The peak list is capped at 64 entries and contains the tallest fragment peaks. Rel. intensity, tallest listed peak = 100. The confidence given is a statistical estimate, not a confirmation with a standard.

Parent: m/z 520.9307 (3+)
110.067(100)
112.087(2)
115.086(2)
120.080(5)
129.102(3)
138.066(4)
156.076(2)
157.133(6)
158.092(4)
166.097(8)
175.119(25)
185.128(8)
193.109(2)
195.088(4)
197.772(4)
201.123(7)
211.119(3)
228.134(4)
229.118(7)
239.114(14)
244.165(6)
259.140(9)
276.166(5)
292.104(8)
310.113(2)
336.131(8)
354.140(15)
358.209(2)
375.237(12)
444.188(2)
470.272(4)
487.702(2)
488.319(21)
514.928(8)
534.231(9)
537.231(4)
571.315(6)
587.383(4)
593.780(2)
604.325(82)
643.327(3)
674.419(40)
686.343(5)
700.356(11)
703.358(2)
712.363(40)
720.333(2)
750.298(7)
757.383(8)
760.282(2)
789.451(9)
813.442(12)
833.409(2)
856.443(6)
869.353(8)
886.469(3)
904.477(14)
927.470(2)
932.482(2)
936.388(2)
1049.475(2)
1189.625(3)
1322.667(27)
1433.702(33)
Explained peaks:
112.087,immonium R-NH3
120.080,immonium F
158.092,y1-NH3
175.119,y1
201.123,internal VT
211.119,a2
239.114,b2
259.140,y2-NH3
276.166,y2
336.131,b3-H2O
354.140,b3
358.209,y3-NH3
375.237,y3
444.188,b7(2+)
487.702,b8(2+)
488.319,y4
514.928,prec-H2O(3+)
534.231,internal DFRD
537.231,b9(2+)
587.383,y5
593.780,b10(2+)
604.325,y10(2+)
674.419,y6
703.358,y12-H2O(2+)
712.363,y12(2+)
789.451,y7
869.353,b7-H2O
886.469,y8-H2O
904.477,y8
1189.625,y10-H2O
1322.667,y11
Top candidate: HTDFRDDSVIVTR (confidence 0.99)
Calculated mass: 1559.7692 Da; Cleavages seen: 11 of 12; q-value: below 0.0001; From protein: Amine oxidase (SMACR_00731, A0A8S9A3S4); Protein positions: 361-373; Species: Sordaria macrospora; Neutral mass: 1559.770 Da; Order taken from the database: F4-R5

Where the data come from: Species: Sordaria macrospora. Conditions of this sample: strain: R19027 (wild type); genotype: wild type; genome: PRJNA391581; material: mycelium; time: 7 days; medium: BMM liquid medium; method: trypsin digestion, pH 8. Protease for the digest: trypsin.